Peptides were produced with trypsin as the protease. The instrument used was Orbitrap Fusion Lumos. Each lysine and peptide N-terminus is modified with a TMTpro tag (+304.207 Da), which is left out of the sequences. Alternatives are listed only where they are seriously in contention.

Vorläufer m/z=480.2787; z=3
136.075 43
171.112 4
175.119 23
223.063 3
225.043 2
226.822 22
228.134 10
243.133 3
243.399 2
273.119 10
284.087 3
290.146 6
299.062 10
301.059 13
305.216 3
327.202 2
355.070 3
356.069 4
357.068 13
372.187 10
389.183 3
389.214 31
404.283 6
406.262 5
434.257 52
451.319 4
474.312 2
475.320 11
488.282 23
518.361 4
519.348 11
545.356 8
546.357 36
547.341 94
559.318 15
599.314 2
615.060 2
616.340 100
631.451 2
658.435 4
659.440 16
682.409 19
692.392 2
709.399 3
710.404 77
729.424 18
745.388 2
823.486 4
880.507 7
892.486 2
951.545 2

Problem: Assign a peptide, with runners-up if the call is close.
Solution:
  ELYLGAVVDR | 0.99

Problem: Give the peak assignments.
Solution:
m/z 136.075: Y immonium
m/z 171.112: int(LG)
m/z 175.119: y1
m/z 228.134: int(GAV)
m/z 273.119: y2-17
m/z 290.146: y2
m/z 305.216: whole tag
m/z 327.202: int(GAVV)
m/z 372.187: y3-17
m/z 389.214: y3
m/z 406.262: a1
m/z 434.257: b1
m/z 488.282: y4
m/z 519.348: a2
m/z 547.341: b2
m/z 559.318: y5
m/z 599.314: y6-17
m/z 616.340: y6
m/z 682.409: a3
m/z 692.392: b3-18
m/z 710.404: b3
m/z 729.424: y7
m/z 823.486: b4
m/z 880.507: b5
m/z 892.486: y8
m/z 951.545: b6

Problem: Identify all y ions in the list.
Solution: y1, y2, y3, y4, y5, y6, y7 and y8.

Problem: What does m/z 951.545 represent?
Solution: m/z 951.545 is b6: the first 6 residues (ELYLGA), charge 1+.